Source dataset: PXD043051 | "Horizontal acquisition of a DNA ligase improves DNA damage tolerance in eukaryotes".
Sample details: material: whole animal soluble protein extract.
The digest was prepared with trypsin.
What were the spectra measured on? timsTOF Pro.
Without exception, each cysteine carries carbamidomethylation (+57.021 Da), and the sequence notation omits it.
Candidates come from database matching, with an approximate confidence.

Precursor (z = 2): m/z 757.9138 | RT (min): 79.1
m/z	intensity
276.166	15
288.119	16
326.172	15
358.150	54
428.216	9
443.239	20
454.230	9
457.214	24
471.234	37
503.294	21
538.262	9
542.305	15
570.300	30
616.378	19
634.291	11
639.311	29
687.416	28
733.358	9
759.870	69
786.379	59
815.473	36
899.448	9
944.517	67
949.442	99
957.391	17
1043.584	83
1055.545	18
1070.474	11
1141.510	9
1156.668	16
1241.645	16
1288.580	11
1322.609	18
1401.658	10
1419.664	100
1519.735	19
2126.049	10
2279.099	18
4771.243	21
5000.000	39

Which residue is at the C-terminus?
Arginine, symbol R.

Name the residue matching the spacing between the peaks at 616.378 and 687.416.
The difference is 71.038, which corresponds to alanine (A), residue mass 71.037.

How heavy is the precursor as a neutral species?
Multiplying (m/z − 1.00728) by 2 gives a neutral mass of 1513.813 Da.

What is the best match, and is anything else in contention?
TADAIVQEALSQLR (85%); alternatively TADAIVEQALSQLR (15%)
These differ by one swap of neighbours.

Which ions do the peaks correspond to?
288.12: b3; 428.22: int. VQEA; 454.23: b5-18; 503.29: y4; 616.38: y5; 687.42: y6; 899.45: b9; 944.52: y8; 1043.58: y9; 1156.67: y10

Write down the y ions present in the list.
y4, y5, y6, y8, y9 and y10.

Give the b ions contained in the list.
b3 and b9.